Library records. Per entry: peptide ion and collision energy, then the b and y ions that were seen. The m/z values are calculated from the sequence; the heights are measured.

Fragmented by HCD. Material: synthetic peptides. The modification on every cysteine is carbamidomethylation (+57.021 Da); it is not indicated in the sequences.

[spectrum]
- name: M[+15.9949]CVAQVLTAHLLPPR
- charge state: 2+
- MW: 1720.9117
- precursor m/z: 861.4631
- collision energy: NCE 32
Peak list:
175.1190;17 y1
308.0733;38 b2
369.2245;100 y3
407.1418;45 b3
478.1789;8 b4
482.3085;5 y4
606.2374;5 b5
705.3058;5 b6
732.4515;18 y6
803.4886;15 y7
904.5363;34 y8
1017.6204;63 y9
1116.6888;42 y10
1240.6177;5 b11
1244.7473;34 y11
1315.7844;61 y12
1414.8529;20 y13

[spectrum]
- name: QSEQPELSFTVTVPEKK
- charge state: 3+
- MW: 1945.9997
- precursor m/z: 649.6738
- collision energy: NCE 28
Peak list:
147.1128;3 y1
216.0979;6 b2
251.1552;1 y4^2+
275.2078;10 y2
345.1405;15 b3
351.2133;1 y6^2+
400.7475;3 y7^2+
404.2504;1 y3
451.2713;6 y8^2+
473.1991;8 b4
501.3031;45 y4
524.8055;5 y9^2+
568.3215;7 y10^2+
600.3715;11 y5
624.8635;6 y11^2+
689.3848;3 y12^2+
699.2944;7 b6
701.4192;35 y6
737.9112;100 y13^2+
800.4876;18 y7
801.9405;2 y14^2+
812.3785;4 b7
866.4618;4 y15^2+
899.4105;4 b8
901.5353;22 y8
909.9778;4 y16^2+
1046.4789;1 b9
1048.6038;9 y9
1135.6357;11 y10
1147.5266;1 b10
1248.7198;4 y11
1474.8152;1 y13

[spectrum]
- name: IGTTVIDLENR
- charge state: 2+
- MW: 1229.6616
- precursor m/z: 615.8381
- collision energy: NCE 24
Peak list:
171.1128;7 b2
175.1190;1 y1
272.1605;9 b3
289.1619;6 y2
373.2082;5 b4
418.2045;9 y3
429.7376;2 y7^2+
472.2766;19 b5
480.2614;2 y8^2+
530.7853;10 y9^2+
531.2885;15 y4
559.2960;1 y10^2+
585.3607;5 b6
646.3155;41 y5
700.3876;3 b7
759.3995;100 y6
813.4716;1 b8
858.4680;33 y7
942.5142;1 b9
959.5156;20 y8
1056.5571;1 b10
1060.5634;6 y9
1117.5848;16 y10

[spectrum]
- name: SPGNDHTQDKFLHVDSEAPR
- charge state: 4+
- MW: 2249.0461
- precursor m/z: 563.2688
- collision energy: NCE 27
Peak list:
185.0921;12 b2
242.1135;2 b3
272.1717;1 y2
343.2088;5 y3
355.1486;1 b7^2+
356.1565;1 b4
387.1931;2 y7^2+
419.1779;1 b8^2+
433.5666;1 y11^3+
455.7225;5 y8^2+
471.1834;2 b5
471.9089;1 y12^3+
472.2514;3 y4
493.2321;7 b13^3+
512.2645;2 y9^2+
526.2549;8 b14^3+
540.7389;1 b10^2+
548.2776;7 y14^3+
564.5972;8 b15^3+
585.7988;3 y10^2+
593.6079;1 b16^3+
593.9639;9 y15^3+
608.2423;2 b6
614.2731;1 b11^2+
632.3063;7 y16^3+
636.6221;2 b17^3+
649.8462;5 y11^2+
660.3011;1 b18^3+
670.3206;13 y17^3+
670.8151;1 b12^2+
674.3104;29 y6
689.3277;100 y18^3+
707.3597;6 y12^2+
721.6786;22 y19^3+
739.3445;7 b13^2+
771.3890;5 y13^2+
773.3788;10 y7
788.8788;4 b14^2+
821.9128;5 y14^2+
890.4423;1 y15^2+
910.4377;3 y8

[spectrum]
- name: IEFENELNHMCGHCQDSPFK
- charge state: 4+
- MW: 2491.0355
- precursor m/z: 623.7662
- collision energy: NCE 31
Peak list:
147.1128;27 y1
243.1339;100 b2
294.1812;5 y2
297.1501;4 y5^2+
391.2340;6 y3
441.1947;4 y7^2+
478.2660;31 y4
658.6066;5 y16^3+
683.7705;13 y11^2+
701.6207;6 y17^3+
750.6436;40 y18^3+
752.2999;17 y12^2+
809.3214;19 y13^2+
865.8635;16 y14^2+
881.3822;13 y7
987.4062;31 y16^2+
1051.9275;12 y17^2+
1235.4932;5 y10

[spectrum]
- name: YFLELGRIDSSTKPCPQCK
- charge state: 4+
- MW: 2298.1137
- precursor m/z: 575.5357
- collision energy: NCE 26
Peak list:
147.1128;1 y1
307.1435;1 y2
311.1390;18 b2
395.1727;3 y6^2+
424.2231;2 b3
459.2202;1 y7^2+
474.2235;1 y12^3+
509.7440;1 y8^2+
532.2548;2 y4
545.2643;8 y14^3+
553.2601;2 y9^2+
553.2657;2 b4
582.9590;10 y15^3+
596.7761;5 y10^2+
625.9732;24 y16^3+
654.2896;1 y11^2+
663.6679;100 y17^3+
666.3497;1 b5
692.2855;1 y5
712.6907;20 y18^3+
789.3382;7 y6
873.9349;1 y15^2+
938.4562;1 y16^2+

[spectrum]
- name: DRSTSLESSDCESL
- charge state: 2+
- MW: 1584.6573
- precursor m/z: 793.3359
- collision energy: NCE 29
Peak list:
132.1019;22 y1
219.1339;66 y2
272.1353;6 b2
348.1765;6 y3
359.1674;3 b3
395.1905;4 b7^2+
438.7065;4 b8^2+
460.2150;13 b4
482.2225;3 b9^2+
508.2072;10 y4
539.7360;7 b10^2+
547.2471;16 b5
619.7513;5 b11^2+
623.2341;2 y5
660.3311;51 b6
684.2726;5 b12^2+
710.2662;4 y6
727.7886;5 b13^2+
789.3737;100 b7
797.2982;7 y7
876.4058;36 b8
926.3408;3 y8
963.4378;24 b9
1039.4248;2 y9
1078.4647;53 b10
1126.4569;1 y10
1238.4954;18 b11
1367.5380;25 b12
1454.5699;2 b13

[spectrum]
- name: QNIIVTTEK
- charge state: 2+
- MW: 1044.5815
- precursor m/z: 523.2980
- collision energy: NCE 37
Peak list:
147.1128;39 y1
243.1088;32 b2
356.1928;9 b3
377.2031;48 y3
478.2508;82 y4
577.3192;100 y5
690.4033;61 y6
803.4873;22 y7
917.5302;5 y8

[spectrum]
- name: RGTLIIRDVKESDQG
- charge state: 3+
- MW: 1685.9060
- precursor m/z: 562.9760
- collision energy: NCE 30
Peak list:
204.0979;20 y2
319.1248;2 y3
405.7690;6 b7^2+
428.2616;9 b4
463.2825;38 b8^2+
512.8167;49 b9^2+
541.3456;9 b5
576.8642;23 b10^2+
641.3855;22 b11^2+
684.9016;20 b12^2+
742.4150;100 b13^2+

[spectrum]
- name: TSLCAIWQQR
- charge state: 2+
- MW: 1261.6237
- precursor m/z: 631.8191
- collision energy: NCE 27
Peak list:
175.1190;8 y1
189.0870;17 b2
302.1711;7 b3
303.1775;14 y2
431.2361;26 y3
462.2017;7 b4
481.2373;17 y7^2+
533.2388;11 b5
537.7793;18 y8^2+
581.2953;1 y9^2+
617.3154;100 y4
646.3229;7 b6
730.3995;56 y5
801.4366;82 y6
832.4022;3 b7
961.4672;90 y7
1074.5513;21 y8
1161.5834;1 y9

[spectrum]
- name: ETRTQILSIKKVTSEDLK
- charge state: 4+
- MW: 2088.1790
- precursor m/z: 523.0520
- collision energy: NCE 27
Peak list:
147.1128;24 y1
260.1969;85 y2
308.6561;8 b5^2+
346.6767;2 y6^2+
365.1981;10 b6^2+
375.2238;2 y3
387.5677;1 y10^3+
416.5784;5 y11^3+
421.7402;4 b7^2+
454.2730;12 y12^3+
460.2584;3 y8^2+
465.2562;4 b8^2+
491.9677;3 y13^3+
524.3058;12 y9^2+
568.3365;4 y15^3+
580.8479;10 y10^2+
591.2985;7 y5
610.6704;92 b16^3+
616.3049;29 b5
620.3702;4 y16^3+
624.3639;100 y11^2+
648.3651;4 b17^3+
649.8932;3 b11^2+
680.9059;48 y12^2+
692.3461;9 y6
729.3890;27 b6
737.4480;9 y13^2+
791.4146;4 y7
842.4730;3 b7
919.5095;3 y8
929.5051;2 b8

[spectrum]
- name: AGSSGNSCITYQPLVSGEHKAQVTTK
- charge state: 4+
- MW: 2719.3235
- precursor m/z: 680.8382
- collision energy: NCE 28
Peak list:
129.0659;2 b2
147.1128;1 y1
216.0979;1 b3
248.1605;2 y2
303.1299;1 b4
349.2082;2 y3
448.2766;1 y4
456.7667;1 y8^2+
474.1943;1 b6
498.9473;16 y14^3+
549.7988;1 y10^2+
561.2263;1 b7
593.3148;7 y11^2+
595.9880;1 y16^3+
629.6705;1 y17^3+
642.8489;12 y12^2+
647.3723;2 y6
699.3910;6 y13^2+
721.2570;3 b8
747.9174;100 y14^2+
775.4672;1 y7
811.9467;5 y15^2+
834.3411;5 b9
893.4783;6 y16^2+
912.5261;2 y8
944.0021;6 y17^2+
1098.4520;1 b11
1185.6222;2 y11
1226.5106;1 b12
1284.6907;1 y12
1494.8275;1 y14